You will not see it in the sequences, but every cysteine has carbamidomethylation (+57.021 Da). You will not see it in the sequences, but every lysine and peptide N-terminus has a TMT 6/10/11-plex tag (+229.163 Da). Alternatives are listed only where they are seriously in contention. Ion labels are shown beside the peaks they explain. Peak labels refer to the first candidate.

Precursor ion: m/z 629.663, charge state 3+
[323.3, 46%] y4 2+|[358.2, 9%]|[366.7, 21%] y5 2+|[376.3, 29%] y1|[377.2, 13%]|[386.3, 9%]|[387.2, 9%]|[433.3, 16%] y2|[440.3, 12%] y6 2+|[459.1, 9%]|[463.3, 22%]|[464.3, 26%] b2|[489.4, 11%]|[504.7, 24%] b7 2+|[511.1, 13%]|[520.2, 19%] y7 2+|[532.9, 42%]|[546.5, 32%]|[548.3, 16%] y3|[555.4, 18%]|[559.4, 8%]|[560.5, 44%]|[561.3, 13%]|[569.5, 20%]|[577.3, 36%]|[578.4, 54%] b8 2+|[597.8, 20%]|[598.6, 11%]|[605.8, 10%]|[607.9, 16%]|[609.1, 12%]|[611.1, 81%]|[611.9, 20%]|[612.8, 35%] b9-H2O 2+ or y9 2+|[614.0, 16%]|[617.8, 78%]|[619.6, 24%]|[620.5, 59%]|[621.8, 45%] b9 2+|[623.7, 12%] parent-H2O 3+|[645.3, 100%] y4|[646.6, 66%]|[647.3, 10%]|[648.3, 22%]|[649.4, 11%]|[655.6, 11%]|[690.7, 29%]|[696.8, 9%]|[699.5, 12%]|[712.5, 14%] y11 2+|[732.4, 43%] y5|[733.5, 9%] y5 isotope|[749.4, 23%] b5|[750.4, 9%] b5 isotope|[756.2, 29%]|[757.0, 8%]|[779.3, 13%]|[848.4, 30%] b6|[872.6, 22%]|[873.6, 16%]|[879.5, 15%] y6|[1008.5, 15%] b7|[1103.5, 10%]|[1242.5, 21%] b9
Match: AYPTSVCFSPDGK
Chance of being right: 0.99
Lower-ranked matches: none
Modifications: only the fixed ones; Molecular formula: C79[13C]8H133N17[15N]2O25S; Monoisotopic mass: 1885.9650 Da; Cleavages seen: 9 of 12; Taxon: Homo sapiens; Neutral mass: 1885.967 Da

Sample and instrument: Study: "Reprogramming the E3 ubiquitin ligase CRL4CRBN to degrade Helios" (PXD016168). Source organism: Homo sapiens. Proteins were proteolysed with trypsin. Spectra from Orbitrap Fusion Lumos, fragmentation method CID. Fragment tolerance: 0.5 m/z.